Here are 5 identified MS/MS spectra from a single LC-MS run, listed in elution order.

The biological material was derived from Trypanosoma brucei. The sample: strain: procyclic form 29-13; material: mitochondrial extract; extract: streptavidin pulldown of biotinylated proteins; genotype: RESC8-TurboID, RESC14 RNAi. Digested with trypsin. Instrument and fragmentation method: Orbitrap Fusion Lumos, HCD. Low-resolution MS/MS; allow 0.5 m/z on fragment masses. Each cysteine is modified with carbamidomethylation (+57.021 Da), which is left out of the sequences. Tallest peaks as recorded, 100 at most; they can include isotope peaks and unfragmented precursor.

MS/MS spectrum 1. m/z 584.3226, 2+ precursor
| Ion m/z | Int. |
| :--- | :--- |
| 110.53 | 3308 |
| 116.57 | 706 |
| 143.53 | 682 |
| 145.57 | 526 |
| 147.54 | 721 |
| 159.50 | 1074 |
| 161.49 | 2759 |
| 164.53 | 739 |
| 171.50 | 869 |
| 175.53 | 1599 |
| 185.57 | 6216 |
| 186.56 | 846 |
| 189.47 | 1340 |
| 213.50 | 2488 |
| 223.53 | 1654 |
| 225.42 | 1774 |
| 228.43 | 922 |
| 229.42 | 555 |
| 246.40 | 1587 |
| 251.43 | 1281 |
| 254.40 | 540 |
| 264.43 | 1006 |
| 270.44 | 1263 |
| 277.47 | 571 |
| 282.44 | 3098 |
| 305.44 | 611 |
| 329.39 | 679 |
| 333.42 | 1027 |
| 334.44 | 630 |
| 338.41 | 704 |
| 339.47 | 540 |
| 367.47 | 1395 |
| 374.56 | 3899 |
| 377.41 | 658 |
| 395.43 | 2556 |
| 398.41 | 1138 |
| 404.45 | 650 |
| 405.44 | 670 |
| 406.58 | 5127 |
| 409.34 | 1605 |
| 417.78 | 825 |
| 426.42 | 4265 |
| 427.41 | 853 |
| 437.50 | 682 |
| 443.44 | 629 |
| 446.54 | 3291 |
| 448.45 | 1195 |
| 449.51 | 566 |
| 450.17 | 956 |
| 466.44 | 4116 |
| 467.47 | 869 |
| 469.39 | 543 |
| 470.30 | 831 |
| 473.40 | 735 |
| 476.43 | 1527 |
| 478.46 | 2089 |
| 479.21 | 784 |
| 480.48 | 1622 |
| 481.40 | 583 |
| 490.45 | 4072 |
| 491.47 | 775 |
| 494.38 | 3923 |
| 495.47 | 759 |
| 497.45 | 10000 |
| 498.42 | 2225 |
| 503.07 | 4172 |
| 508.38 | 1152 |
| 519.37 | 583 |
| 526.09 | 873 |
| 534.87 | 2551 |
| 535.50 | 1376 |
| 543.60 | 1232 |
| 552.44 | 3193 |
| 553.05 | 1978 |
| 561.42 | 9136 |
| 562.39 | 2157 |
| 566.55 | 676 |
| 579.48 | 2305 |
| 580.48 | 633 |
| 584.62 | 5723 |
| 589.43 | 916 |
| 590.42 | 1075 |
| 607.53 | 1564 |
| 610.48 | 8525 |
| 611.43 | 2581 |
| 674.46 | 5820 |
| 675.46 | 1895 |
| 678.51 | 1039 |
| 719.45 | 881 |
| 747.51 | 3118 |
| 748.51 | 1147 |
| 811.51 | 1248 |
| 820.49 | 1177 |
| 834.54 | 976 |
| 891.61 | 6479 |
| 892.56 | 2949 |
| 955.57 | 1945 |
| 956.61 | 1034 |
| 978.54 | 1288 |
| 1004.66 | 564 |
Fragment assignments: y2 (246.40), b3 (270.44), a4 (329.39), y7++ (406.58), y9-H2O++ (469.39), y4-NH3 (473.40), b5-H2O (476.43), y9++ (478.46), y4 (490.45), y4 iso1 (491.47), b5 (494.38), b5 iso1 (495.47), b10++ (497.45), y10++ (534.87), y5 (561.42), y5 iso1 (562.39), a6 (579.48), b6-H2O (589.43), b6 (607.53), y6 (674.46), y6 iso1 (675.46), b7 (678.51), y7 (811.51), y9 (955.57), y9 iso1 (956.61)
First choice: VLGSHIAPM(+15.99)AR (0.99)
Neutral mass: 1166.631 Da

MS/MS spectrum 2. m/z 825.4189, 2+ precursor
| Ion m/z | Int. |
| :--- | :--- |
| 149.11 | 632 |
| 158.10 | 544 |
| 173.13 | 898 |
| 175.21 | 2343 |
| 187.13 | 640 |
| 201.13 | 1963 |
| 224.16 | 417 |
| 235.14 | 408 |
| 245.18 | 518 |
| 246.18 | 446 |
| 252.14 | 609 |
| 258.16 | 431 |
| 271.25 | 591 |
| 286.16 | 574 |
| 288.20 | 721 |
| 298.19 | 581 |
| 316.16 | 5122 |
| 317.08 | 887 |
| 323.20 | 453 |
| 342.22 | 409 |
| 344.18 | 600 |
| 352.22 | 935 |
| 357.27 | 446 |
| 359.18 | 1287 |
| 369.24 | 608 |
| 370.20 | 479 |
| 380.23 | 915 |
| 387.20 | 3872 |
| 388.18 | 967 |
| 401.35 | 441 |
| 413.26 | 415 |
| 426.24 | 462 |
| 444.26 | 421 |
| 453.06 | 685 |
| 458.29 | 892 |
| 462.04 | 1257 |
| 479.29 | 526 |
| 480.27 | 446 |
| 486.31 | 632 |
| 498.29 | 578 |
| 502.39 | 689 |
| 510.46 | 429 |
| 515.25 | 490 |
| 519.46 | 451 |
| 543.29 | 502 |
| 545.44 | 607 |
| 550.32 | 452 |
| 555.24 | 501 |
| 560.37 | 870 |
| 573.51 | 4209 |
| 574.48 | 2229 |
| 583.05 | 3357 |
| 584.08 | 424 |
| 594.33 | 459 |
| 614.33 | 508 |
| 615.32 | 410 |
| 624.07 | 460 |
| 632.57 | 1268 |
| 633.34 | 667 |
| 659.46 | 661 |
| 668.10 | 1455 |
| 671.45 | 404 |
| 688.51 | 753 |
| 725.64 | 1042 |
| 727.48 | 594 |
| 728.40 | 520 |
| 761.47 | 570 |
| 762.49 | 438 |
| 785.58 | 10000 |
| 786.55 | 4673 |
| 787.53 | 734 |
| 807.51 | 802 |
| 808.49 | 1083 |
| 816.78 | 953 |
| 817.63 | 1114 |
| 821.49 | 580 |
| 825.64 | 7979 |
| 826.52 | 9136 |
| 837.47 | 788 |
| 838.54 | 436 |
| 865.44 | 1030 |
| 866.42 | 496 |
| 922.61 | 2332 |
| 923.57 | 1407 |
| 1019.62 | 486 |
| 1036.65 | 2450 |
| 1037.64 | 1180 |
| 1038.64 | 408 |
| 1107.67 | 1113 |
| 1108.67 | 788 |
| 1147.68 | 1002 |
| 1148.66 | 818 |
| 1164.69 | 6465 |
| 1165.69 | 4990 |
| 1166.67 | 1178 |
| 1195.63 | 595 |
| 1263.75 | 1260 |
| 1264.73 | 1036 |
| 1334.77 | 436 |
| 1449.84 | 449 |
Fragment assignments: y1-NH3 (158.10), a2 (173.13), y1 (175.21), b2 (201.13), y2-NH3 (271.25), b3-H2O (298.19), b3 (316.16), a4 (359.18), b4-H2O (369.24), b4 (387.20), b4 iso1 (388.18), y3 (401.35), a5 (458.29), y8++ (462.04), b5 (486.31), y4 (502.39), a6 (515.25), b6 (543.29), y5 (573.51), y11++ (583.05), b7 (614.33), y12++ (632.57), y13++ (668.10), y6-NH3 (671.45), y6 (688.51), y14++ (725.64), b8 (728.40), y7 (785.58), y7 iso1 (786.55), parent-H2O++ (816.78), a9 (837.47), b9 (865.44), b9 iso1 (866.42), y8 (922.61), y8 iso1 (923.57), y9-NH3 (1019.62), y9 (1036.65), y9 iso1 (1037.64), y10 (1107.67), y10 iso1 (1108.67), y11-NH3 (1147.68), y11 (1164.69), y11 iso1 (1165.69), y12 (1263.75), y12 iso1 (1264.73), y13 (1334.77), y14 (1449.84)
First choice: AEDAVGANHPDATIIR (0.99)
Neutral mass: 1648.823 Da

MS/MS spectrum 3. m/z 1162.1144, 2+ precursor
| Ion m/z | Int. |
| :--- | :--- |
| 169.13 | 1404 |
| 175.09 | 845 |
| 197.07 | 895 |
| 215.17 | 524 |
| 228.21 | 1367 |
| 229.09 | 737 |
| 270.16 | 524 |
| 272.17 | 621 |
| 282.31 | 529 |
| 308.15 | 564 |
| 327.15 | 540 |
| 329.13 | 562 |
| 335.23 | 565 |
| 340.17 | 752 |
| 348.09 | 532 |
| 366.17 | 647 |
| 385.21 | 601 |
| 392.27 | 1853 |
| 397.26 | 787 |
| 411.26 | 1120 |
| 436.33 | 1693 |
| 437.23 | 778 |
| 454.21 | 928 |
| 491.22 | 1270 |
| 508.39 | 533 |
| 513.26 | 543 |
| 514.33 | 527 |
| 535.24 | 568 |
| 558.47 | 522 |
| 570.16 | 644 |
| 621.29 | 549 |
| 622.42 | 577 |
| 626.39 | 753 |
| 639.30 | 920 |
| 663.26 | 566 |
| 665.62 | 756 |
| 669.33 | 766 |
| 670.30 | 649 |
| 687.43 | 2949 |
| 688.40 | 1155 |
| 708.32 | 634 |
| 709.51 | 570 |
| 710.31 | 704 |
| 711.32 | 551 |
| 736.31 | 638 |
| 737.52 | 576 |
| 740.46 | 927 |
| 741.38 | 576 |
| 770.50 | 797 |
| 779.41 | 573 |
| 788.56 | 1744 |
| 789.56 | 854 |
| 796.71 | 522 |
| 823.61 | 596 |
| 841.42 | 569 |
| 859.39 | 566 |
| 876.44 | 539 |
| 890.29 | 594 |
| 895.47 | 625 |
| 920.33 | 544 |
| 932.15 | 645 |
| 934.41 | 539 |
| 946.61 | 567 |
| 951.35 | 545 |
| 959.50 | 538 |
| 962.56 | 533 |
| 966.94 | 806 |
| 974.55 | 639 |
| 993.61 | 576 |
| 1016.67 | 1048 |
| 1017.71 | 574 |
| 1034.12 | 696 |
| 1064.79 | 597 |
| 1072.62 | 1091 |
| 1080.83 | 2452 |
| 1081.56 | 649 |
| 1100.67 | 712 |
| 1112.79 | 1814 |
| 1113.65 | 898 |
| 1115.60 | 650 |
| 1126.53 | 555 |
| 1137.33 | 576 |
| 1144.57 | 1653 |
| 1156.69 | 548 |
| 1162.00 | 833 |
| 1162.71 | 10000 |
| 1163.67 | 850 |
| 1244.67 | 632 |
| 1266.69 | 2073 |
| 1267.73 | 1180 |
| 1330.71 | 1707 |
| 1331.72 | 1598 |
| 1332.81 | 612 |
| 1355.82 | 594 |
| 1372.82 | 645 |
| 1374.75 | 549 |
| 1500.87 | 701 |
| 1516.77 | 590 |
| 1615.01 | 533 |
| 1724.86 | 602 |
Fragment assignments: b2 (169.13), b3 (282.31), y3 (335.23), y4 (392.27), b4 (411.26), y5 (491.22), y11++ (558.47), b7-H2O (621.29), b7 (639.30), y7 (687.43), y7 iso1 (688.40), b8 (710.31), y8-H2O (770.50), y8 (788.56), y8 iso1 (789.56), b9 (823.61), b10-NH3 (934.41), y10 (1016.67), y10 iso1 (1017.71), y11 (1115.60), y12 (1244.67), y13 (1372.82), y14 (1500.87)
First choice: APLEGGNALQQEVEVTPVVGTSK (0.99)
Neutral mass: 2322.214 Da

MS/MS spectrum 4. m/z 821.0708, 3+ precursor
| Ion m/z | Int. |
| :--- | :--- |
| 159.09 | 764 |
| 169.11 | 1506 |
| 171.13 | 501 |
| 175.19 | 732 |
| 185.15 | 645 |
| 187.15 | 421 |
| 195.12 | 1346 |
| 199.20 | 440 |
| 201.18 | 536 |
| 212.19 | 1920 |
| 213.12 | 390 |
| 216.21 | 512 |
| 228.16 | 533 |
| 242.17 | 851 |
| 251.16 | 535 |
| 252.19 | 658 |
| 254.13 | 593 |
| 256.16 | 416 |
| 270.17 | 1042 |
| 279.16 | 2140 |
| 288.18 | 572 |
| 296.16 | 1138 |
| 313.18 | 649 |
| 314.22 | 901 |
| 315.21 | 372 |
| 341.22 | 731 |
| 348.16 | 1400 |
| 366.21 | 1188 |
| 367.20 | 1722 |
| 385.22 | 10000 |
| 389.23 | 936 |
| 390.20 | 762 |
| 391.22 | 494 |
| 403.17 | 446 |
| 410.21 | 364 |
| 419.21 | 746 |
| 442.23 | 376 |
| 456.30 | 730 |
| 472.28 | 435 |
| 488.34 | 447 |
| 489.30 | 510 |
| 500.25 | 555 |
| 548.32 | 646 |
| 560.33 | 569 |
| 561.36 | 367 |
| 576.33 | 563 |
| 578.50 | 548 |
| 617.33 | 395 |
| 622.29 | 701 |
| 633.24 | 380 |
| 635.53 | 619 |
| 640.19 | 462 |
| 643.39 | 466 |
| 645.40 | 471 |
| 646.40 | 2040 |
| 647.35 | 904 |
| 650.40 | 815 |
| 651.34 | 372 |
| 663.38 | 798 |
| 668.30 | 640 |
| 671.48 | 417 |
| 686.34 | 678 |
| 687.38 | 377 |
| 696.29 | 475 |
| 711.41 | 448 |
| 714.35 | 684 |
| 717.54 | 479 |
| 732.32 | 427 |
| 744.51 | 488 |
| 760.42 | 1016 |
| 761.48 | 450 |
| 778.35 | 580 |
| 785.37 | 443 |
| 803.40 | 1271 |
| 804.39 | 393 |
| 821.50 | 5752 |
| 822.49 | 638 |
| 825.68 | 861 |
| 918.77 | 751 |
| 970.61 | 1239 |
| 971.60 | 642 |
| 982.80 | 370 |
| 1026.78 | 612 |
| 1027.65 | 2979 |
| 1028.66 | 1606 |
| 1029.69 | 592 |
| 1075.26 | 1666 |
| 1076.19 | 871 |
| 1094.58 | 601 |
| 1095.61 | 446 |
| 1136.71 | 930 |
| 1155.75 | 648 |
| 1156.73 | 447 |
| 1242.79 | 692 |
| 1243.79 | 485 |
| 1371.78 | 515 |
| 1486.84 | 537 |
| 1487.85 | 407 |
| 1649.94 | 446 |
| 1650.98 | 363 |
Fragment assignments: Imm-W (159.09), y1 (175.19), b2-NH3 (195.12), b2 (212.19), y2-H2O (270.17), y2 (288.18), b3-NH3 (296.16), b3 (313.18), b4 (410.21), y10++ (578.50), y5 (646.40), y5 iso1 (647.35), y12++ (686.34), y6 (760.42), y6 iso1 (761.48), y14++ (825.68), y8 (970.61), y8 iso1 (971.60), y17++ (1026.78), y9 (1027.65), y9 iso1 (1028.66), y18++ (1075.26), y10 (1155.75), y10 iso1 (1156.73), y11 (1242.79), y11 iso1 (1243.79), y12 (1371.78), y13 (1486.84), y13 iso1 (1487.85), y14 (1649.94), y14 iso1 (1650.98)
First choice: NPTPSEWYDESKGPLNPNFLR (0.99)
Neutral mass: 2460.191 Da

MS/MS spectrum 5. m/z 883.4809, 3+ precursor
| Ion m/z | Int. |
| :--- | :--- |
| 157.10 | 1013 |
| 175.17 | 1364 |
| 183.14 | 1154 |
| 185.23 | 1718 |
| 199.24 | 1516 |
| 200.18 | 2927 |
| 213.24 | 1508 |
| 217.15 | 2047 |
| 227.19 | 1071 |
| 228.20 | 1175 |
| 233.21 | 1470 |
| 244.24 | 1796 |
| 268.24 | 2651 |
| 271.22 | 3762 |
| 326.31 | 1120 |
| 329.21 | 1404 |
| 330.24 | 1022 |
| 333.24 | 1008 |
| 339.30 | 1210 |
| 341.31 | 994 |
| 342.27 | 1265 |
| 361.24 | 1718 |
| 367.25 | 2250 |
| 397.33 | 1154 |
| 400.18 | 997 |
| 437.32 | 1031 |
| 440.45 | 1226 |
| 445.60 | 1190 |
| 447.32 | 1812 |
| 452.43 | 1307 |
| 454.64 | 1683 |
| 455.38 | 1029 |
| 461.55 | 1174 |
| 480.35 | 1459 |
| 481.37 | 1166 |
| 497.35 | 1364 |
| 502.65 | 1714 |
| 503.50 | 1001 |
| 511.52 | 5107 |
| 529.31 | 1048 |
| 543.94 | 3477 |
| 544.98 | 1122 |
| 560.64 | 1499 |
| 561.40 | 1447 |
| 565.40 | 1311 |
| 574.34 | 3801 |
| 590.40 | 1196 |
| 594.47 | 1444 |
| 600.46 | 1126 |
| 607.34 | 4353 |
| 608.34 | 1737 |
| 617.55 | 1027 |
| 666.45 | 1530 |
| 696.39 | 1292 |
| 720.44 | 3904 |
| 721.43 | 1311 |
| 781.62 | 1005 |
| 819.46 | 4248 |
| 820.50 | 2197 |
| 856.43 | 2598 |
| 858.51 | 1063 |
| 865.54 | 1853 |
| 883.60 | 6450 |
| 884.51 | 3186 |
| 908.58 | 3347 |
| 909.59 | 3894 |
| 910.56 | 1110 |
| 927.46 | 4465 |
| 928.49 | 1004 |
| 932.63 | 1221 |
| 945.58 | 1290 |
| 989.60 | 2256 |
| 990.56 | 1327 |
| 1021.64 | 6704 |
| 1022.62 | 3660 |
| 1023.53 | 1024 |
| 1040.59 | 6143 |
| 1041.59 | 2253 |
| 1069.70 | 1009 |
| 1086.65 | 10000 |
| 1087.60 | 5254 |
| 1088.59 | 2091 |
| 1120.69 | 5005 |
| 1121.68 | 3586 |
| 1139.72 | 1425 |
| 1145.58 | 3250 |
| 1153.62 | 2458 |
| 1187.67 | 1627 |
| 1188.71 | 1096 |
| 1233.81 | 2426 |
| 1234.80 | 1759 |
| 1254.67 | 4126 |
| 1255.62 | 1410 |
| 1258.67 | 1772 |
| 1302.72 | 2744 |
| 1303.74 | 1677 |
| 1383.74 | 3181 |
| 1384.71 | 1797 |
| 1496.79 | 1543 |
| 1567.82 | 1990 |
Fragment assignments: b2 (157.10), a3 (200.18), b3 (228.20), b4 (329.21), y3 (333.24), y4 (447.32), b10++ (511.52), y10++ (543.94), b6 (565.40), y11++ (594.47), y5 (607.34), y5 iso1 (608.34), b12++ (617.55), y6 (720.44), y6 iso1 (721.43), y7 (819.46), y7 iso1 (820.50), b9 (908.58), y8 (932.63), y9 (989.60), y9 iso1 (990.56), b10 or b20++ (1021.64), y10 (1086.65), y10 iso1 (1087.60), b11 (1120.69), b11 iso1 (1121.68), y11 (1187.67), y11 iso1 (1188.71), b12 (1233.81), b12 iso1 (1234.80), y12 (1302.72), y12 iso1 (1303.74)
First choice: GVATVHNTQLVLLDTPGIVICNGEK (0.99)
Neutral mass: 2647.421 Da